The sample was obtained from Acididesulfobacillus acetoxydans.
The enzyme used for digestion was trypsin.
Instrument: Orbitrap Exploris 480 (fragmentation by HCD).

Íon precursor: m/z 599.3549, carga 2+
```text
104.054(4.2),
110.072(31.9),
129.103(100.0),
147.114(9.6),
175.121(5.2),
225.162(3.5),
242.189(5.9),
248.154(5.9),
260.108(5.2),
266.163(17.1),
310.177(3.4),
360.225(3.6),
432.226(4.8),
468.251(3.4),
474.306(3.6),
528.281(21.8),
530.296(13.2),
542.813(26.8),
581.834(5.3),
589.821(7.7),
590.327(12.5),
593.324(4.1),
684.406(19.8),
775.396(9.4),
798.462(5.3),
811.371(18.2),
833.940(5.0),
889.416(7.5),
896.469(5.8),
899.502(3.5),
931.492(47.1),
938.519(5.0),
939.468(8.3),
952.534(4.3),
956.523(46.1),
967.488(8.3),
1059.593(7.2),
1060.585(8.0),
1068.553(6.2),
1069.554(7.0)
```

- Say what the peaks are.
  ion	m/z
y1 +K	147.114
y3 +NV	360.225
y6 +PNI	684.406
y7 +N	798.462
y8 +T	899.502
y9 +G	956.523
y10 2+ +K	542.813
b2 +LK	242.189
b9	952.534
y1-H2O	129.103
y9-H2O	938.519
b2-NH3	225.162
b9-NH3 2+	468.251

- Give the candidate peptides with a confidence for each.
  LKGTNPNINVK
Match confidence: firm
Probably co-isolated: HKGVTLEGREA [z=2] - b2 266.163, y4 432.226, y7 775.396, y9 931.492, y10 1059.593